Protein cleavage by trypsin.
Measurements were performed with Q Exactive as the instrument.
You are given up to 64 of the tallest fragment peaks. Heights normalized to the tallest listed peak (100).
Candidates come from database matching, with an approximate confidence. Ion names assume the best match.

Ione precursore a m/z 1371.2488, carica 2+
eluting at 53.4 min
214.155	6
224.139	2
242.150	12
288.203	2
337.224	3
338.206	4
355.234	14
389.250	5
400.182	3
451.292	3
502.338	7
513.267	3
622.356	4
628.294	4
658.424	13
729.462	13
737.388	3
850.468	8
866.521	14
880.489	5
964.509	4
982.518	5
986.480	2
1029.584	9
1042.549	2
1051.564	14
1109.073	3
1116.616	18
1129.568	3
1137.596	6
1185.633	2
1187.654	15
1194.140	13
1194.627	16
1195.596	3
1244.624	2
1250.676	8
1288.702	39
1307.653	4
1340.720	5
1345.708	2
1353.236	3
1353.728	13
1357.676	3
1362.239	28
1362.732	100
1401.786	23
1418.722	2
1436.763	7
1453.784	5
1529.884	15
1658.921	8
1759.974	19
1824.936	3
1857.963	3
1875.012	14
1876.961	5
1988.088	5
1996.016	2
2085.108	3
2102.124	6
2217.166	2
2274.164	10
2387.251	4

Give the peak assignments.
214.155 [a2+] | 224.139 [b2-H2O+] | 242.150 [b2+] | 288.203 [y2+] | 337.224 [b3-H2O+] | 338.206 [b3-NH3+] | 355.234 [b3+] | 389.250 [y3+] | 400.182 [internal LGDN] | 451.292 [b4-NH3+] | 502.338 [y4+] | 622.356 [b6-H2O+] | 658.424 [y6+] | 729.462 [y7+] | 737.388 [b7-NH3+] | 850.468 [b8-NH3+] | 866.521 [y8+] | 880.489 [y16++] | 964.509 [b9-H2O+] | 982.518 [b9+] | 1029.584 [y9+] | 1042.549 [b19++] | 1051.564 [y19++] | 1109.073 [y20++] | 1116.616 [y10+] | 1137.596 [y21++] | 1185.633 [y22-NH3++] | 1187.654 [y11+] | 1194.140 [y22++] | 1195.596 [b11-NH3+] | 1250.676 [y23++] | 1288.702 [y12+] | 1340.720 [b12+] | 1362.239 [parent-H2O++] | 1362.732 [parent-NH3++] | 1401.786 [y13+] | 1436.763 [b13-NH3+] | 1453.784 [b13+] | 1529.884 [y14+] | 1658.921 [y15+] | 1759.974 [y16+] | 1857.963 [b17-H2O+] | 1875.012 [y17+] | 1988.088 [y18+] | 1996.016 [b18-NH3+] | 2085.108 [y19-NH3+] | 2102.124 [y19+] | 2217.166 [y20+] | 2274.164 [y21+] | 2387.251 [y22+]

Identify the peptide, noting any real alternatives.
QLILGDNLDTEKITASYHAGVLTLR
How sure: almost certain

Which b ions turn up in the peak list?
b2, b3, b9, b12, b13 and b19.

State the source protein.
Molecular chaperone Hsp18 (Small heat shock protein) (Hsp18, Q0RIJ5), residues 93 to 117.